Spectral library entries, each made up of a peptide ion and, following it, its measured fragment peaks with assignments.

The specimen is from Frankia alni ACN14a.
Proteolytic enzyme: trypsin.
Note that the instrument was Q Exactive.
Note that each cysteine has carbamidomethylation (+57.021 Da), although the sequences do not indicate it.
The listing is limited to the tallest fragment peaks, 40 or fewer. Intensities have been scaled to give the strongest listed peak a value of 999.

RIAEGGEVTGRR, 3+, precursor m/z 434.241
-----
98.985   999
102.055   203 = imm E
110.072   338
112.087   354 = imm R-NH3
155.093   247
172.108   225
175.119   802 = y1
178.134   278
195.150   292
210.951   389
216.346   118
251.151   223
294.681   553 = y5²⁺
309.168   237
331.151   257
346.975   223
347.974   421
348.973   123
349.161   403
369.681   131
371.217   128 = y3-NH3
378.685   132
389.232   575
402.710   280
416.037   280
416.228   267 = y8²⁺
417.229   406
418.035   435
425.708   334
428.238   120 = prec-H2O³⁺
428.566   856 = prec-NH3³⁺
470.275   119 = b4
472.265   349 = y4-NH3
489.291   221 = y4
516.268   274 = y10²⁺
572.813   460 = y11²⁺
584.317   234 = b6
619.303   112
685.363   116 = a7
713.356   631 = b7
-----
Match confidence: 99%

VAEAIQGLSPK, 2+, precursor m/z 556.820
-----
86.097   603 = imm L/I
101.072   103 = imm Q
102.056   130 = imm E
110.072   144
129.102   269 = y1-H2O
136.076   120
143.118   913 = a2
147.113   120 = y1
157.134   99
171.113   999 = b2
171.149   156
173.092   110 = AE-CO internal
175.119   310
197.128   125
201.087   300 = AE internal
215.139   238
244.166   350 = y2
272.125   190 = AEA internal
288.203   146
296.197   135
300.155   291 = b3
331.198   400 = y3
371.191   180 = b4
386.209   121
400.270   153
487.262   100
501.304   342 = y5
549.812   97
572.317   115
586.335   112
612.337   216 = b6
629.363   368 = y6
685.402   111
714.391   315
742.448   300 = y7
813.482   386 = y8
870.480   128
913.393   133
942.526   379 = y9
1013.559   186 = y10
-----
Match confidence: 99%

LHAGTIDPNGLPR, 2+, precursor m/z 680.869
-----
110.072   321 = imm H
120.081   57
129.103   471
136.076   93
143.118   79 = GL-CO internal
166.061   277
171.113   123 = GL internal
175.119   261 = y1
178.134   58
183.149   74
209.104   143 = HA internal
223.156   229 = a2
225.043   36
234.124   283
239.095   88
251.150   924 = b2
255.147   58 = y2-NH3
272.172   91 = y2
274.187   630
322.188   274 = b3
567.308   87
594.821   73
624.330   275 = y12²⁺
632.339   113
653.374   999 = y6
663.352   112
671.860   70 = prec-H2O²⁺
672.399   61
708.365   64 = b7
726.387   62
768.410   55
769.404   35
859.454   57
881.477   61 = y8
906.427   62
968.473   35
982.530   62 = y9
995.510   61
1039.556   286 = y10
1110.591   600 = y11
-----
Match confidence: 99%

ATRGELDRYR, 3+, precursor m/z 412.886
-----
86.097   327 = imm L/I
100.076   136
112.088   218 = imm R-NH3
115.087   131
129.102   254
136.076   203 = imm Y
145.097   224 = a2
147.113   117
157.134   126
167.081   263
173.093   111 = b2
175.119   463 = y1
189.087   157
247.645   999 = y3²⁺
261.156   136
300.676   160
338.182   215 = y2
361.701   636 = y5²⁺
386.533   202
398.214   238
398.543   171
401.207   132
406.882   347 = prec-H2O³⁺
407.214   448 = prec-NH3³⁺
424.217   111
450.238   208 = b8²⁺
454.733   490 = y7²⁺
477.257   141 = y3-NH3
487.261   150 = a5
495.256   174
515.258   527 = b5
524.270   383 = y8-NH3²⁺
540.775   223
553.289   137
565.788   155
566.291   292
574.793   658 = y9-NH3²⁺
592.284   339 = y4-NH3
610.314   135
743.368   347 = b7
-----
Match confidence: 99%